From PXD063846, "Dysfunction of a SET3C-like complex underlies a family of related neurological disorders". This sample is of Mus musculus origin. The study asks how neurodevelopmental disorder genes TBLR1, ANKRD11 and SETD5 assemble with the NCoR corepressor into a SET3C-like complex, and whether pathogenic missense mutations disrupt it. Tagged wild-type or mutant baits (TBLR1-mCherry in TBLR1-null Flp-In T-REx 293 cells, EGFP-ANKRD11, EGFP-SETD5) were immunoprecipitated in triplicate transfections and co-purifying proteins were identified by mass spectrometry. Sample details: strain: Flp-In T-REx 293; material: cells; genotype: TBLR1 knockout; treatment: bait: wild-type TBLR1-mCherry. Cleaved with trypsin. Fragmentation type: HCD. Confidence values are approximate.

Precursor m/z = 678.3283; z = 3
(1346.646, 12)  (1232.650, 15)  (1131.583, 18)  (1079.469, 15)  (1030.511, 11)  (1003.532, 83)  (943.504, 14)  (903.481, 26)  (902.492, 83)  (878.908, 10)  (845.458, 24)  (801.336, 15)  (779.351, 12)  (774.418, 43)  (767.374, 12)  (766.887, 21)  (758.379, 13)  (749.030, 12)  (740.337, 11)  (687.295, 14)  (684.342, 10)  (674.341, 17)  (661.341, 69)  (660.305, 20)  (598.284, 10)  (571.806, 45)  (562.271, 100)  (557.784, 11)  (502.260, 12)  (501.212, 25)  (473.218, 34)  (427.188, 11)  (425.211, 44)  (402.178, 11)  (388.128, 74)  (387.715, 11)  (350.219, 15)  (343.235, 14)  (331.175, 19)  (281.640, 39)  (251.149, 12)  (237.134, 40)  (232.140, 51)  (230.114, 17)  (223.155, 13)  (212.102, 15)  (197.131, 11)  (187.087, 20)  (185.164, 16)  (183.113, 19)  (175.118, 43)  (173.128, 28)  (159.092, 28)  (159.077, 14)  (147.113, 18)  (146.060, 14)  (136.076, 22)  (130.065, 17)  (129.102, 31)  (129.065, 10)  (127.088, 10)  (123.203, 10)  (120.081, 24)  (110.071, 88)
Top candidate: C(triox)VHIWNTQTGALVHSYR [0.85] or another sequence or form [0.15]
Modifications: trioxidation on C1
Monoisotopic mass: 2031.9585 Da
Source protein: F-box-like/WD repeat-containing protein TBL1XR1 (Tbl1xr1, Q8BHJ5)
Position in protein: 465-481
Order taken from the database: C1-H3, S15-Y16
Assignments:
(1346.646, 12) [?]  (1232.650, 15) [y11]  (1131.583, 18) [y10]  (1079.469, 15) [?]  (1030.511, 11) [?]  (1003.532, 83) [y9]  (943.504, 14) [?]  (903.481, 26) [?]  (902.492, 83) [y8]  (878.908, 10) [?]  (845.458, 24) [y7]  (801.336, 15) [b6]  (779.351, 12) [?]  (774.418, 43) [y6]  (767.374, 12) [?]  (766.887, 21) [y13 2+]  (758.379, 13) [y13-NH3 2+]  (749.030, 12) [?]  (740.337, 11) [?]  (687.295, 14) [b5]  (684.342, 10) [?]  (674.341, 17) [?]  (661.341, 69) [y5]  (660.305, 20) [?]  (598.284, 10) [?]  (571.806, 45) [?]  (562.271, 100) [y4]  (557.784, 11) [y10-NH3 2+]  (502.260, 12) [y9 2+]  (501.212, 25) [b4]  (473.218, 34) [a4]  (427.188, 11) [?]  (425.211, 44) [y3]  (402.178, 11) [int(WNT)]  (388.128, 74) [b3]  (387.715, 11) [y6 2+]  (350.219, 15) [int(VHI)]  (343.235, 14) [?]  (331.175, 19) [y5 2+]  (281.640, 39) [y4 2+]  (251.149, 12) [int(HI)]  (237.134, 40) [int(VH)]  (232.140, 51) [?]  (230.114, 17) [int(TQ)]  (223.155, 13) [int(HI-CO)]  (212.102, 15) [int(TQ-H2O)]  (197.131, 11) [?]  (187.087, 20) [?]  (185.164, 16) [?]  (183.113, 19) [?]  (175.118, 43) [y1]  (173.128, 28) [?]  (159.092, 28) [imm. W]  (159.077, 14) [int(TG)]  (147.113, 18) [?]  (146.060, 14) [?]  (136.076, 22) [imm. Y]  (130.065, 17) [?]  (129.102, 31) [?]  (129.065, 10) [int(GA)]  (127.088, 10) [?]  (123.203, 10) [?]  (120.081, 24) [?]  (110.071, 88) [imm. H]